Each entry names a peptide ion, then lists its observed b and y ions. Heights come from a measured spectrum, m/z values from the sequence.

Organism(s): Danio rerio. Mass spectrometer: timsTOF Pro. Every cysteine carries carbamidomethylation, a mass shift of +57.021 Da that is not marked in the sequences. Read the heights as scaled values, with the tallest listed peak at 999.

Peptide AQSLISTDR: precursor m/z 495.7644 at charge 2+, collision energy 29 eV
> 287.135 | 106 b3
> 290.146 | 70 y2
> 391.194 | 160 y3
> 400.219 | 73 b4
> 478.226 | 671 y4
> 591.310 | 473 y5
> 704.394 | 421 y6
> 791.426 | 999 y7
> 919.484 | 16 y8

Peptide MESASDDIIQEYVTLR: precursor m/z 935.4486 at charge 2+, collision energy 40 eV
> 261.090 | 820 b2
> 348.122 | 945 b3
> 389.251 | 856 y3
> 419.159 | 714 b4
> 488.319 | 232 y4
> 506.192 | 767 b5
> 621.218 | 820 b6
> 651.382 | 606 y5
> 736.245 | 767 b7
> 780.425 | 392 y6
> 849.329 | 214 b8
> 908.484 | 856 y7
> 962.414 | 410 b9
> 1021.568 | 999 y8
> 1134.652 | 178 y9
> 1249.679 | 161 y10

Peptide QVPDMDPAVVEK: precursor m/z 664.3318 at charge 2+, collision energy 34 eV
> 375.224 | 450 y3
> 545.329 | 164 y5
> 642.382 | 999 y6
> 757.409 | 98 y7
> 888.450 | 540 y8
> 1003.477 | 270 y9
> 1100.529 | 426 y10

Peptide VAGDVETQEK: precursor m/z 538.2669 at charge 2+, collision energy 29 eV
> 228.134 | 422 b3
> 276.155 | 163 y2
> 343.161 | 821 b4
> 404.214 | 444 y3
> 442.230 | 229 b5
> 505.262 | 866 y4
> 571.272 | 81 b6
> 634.304 | 999 y5
> 672.320 | 141 b7
> 733.373 | 651 y6
> 848.400 | 340 y7
> 905.421 | 400 y8
> 976.458 | 481 y9

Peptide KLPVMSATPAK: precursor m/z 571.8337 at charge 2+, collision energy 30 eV
> 242.186 | 205 b2
> 315.203 | 451 y3
> 339.239 | 113 b3
> 416.250 | 138 y4
> 487.287 | 384 y5
> 569.348 | 210 b5
> 574.320 | 379 y6
> 705.360 | 999 y7
> 727.417 | 51 b7
> 804.428 | 343 y8
> 828.465 | 128 b8
> 901.481 | 559 y9
> 996.555 | 205 b10
> 1014.565 | 174 y10

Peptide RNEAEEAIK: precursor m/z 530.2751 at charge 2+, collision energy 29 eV
> 260.197 | 880 y2
> 331.234 | 339 y3
> 400.194 | 728 b3
> 460.277 | 203 y4
> 471.231 | 898 b4
> 600.274 | 372 b5
> 729.316 | 999 b6
> 800.353 | 745 b7
> 913.437 | 542 b8

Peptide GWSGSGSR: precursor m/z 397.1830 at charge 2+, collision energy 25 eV
> 319.172 | 109 y3
> 331.140 | 386 b3
> 406.204 | 425 y4
> 463.226 | 435 y5
> 475.194 | 326 b5
> 550.258 | 999 y6

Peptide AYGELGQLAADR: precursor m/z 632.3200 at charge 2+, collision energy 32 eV
> 292.129 | 708 b3
> 361.183 | 745 y3
> 421.172 | 672 b4
> 432.220 | 799 y4
> 545.304 | 836 y5
> 591.277 | 164 b6
> 673.363 | 708 y6
> 719.336 | 672 b7
> 730.384 | 454 y7
> 843.468 | 999 y8
> 972.511 | 182 y9
> 1029.532 | 454 y10

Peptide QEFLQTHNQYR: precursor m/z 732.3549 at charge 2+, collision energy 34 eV
> 258.108 | 123 b2
> 338.182 | 418 y2
> 405.177 | 843 b3
> 466.241 | 336 y3
> 518.261 | 418 b4
> 580.284 | 737 y4
> 646.320 | 344 b5
> 717.343 | 934 y5
> 747.367 | 475 b6
> 818.390 | 999 y6
> 884.426 | 172 b7
> 946.449 | 696 y7
> 998.469 | 287 b8
> 1059.533 | 74 y8
> 1126.528 | 410 b9
> 1206.601 | 426 y9
> 1335.644 | 262 y10

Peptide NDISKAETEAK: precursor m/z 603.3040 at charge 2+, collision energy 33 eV
> 230.077 | 616 b2
> 343.161 | 999 b3
> 347.193 | 657 y3
> 430.193 | 342 b4
> 448.240 | 561 y4
> 577.283 | 342 y5
> 629.325 | 178 b6
> 648.320 | 698 y6
> 776.415 | 972 y7
> 859.416 | 301 b8
> 863.447 | 465 y8
> 976.531 | 370 y9
> 988.458 | 150 b9
> 1059.495 | 150 b10